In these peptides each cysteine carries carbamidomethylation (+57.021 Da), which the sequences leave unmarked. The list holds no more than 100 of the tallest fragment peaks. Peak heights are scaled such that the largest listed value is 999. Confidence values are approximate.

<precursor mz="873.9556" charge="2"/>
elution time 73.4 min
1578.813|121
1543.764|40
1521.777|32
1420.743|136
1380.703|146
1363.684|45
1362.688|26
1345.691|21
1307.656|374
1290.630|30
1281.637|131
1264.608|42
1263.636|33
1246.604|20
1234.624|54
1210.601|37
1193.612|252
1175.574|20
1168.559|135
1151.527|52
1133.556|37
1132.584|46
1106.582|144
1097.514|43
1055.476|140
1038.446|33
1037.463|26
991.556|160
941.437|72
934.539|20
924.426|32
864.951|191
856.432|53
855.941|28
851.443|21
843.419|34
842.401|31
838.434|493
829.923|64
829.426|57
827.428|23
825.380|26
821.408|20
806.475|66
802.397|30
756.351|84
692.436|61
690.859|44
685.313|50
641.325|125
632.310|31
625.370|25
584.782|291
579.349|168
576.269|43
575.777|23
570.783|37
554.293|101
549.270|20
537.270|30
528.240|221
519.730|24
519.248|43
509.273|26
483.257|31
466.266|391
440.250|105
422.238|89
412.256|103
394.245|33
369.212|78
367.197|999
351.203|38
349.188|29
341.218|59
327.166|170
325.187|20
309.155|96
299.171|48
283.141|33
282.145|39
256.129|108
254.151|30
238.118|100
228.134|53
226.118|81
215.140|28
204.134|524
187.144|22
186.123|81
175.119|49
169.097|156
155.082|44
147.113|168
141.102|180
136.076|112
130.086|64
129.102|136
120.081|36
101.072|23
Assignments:
367.197: y3
204.134: y2
838.434: y16²⁺
466.266: y4
1307.656: y12
1193.612: y11
864.951: prec-H2O²⁺
141.102: a2
327.166: b4
579.349: y5
147.113: y1
991.556: y9
169.097: b2
1380.703: b14
1106.582: y10
1055.476: b11
1420.743: y13
129.102: y1-H2O
1168.559: b12
1281.637: b13
641.325: b7
1578.813: y15
136.076: imm. Y
256.129: int PGT
440.250: b5
412.256: a5
554.293: b6
238.118: int PGT-H2O
309.155: b4-H2O
422.238: b5-H2O
756.351: b8
186.123: y2-H2O
226.118: b3
369.212: int PGTL
941.437: b10
806.475: y7
130.086: y1-NH3
829.923: y16-NH3²⁺
692.436: y6
341.218: int NLL
829.426: y16-H2O²⁺
228.134: int LN
1151.527: b12-NH3
299.171: a4
1363.684: b14-NH3
155.082: int PG
1264.608: b13-NH3
1543.764: b15
1038.446: b11-NH3
1263.636: b13-H2O
1521.777: y14
483.257: int PGTLN
1290.630: y12-NH3
537.270: b6-NH3
349.188: y3-H2O
215.140: int TL
1362.688: b14-H2O
1037.463: b11-H2O
101.072: imm. Q
187.144: int TL-CO
934.539: y8
Proposed peptide: APGTLNSDGQNLLVYGK
How sure: confident
Modified residues: none
Elemental formula: C76H123N21O26
Cleavages seen: 16 of 16
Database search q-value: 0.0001
From protein: magnesium chelatase (AXG93_2210s1010, A0A176VWT1)
Location: 794-810
Taxon: Marchantia polymorpha
Measured neutral mass: 1745.897 Da
Order not shown by the fragments: none

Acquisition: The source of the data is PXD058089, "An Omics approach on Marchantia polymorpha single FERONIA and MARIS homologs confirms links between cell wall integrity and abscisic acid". The sample was sourced from Marchantia polymorpha. Sample conditions: run type: fraction series; material: thallus with rhizoids; pooled conditions: Tak-1, Tak-2, Mpfer-1, Mpmri-1; extract: strong cation exchange fractionation; fraction: SCX fraction 5. The proteins underwent trypsin digestion. For these measurements the instrument was Q Exactive Plus and fragmentation was done by HCD.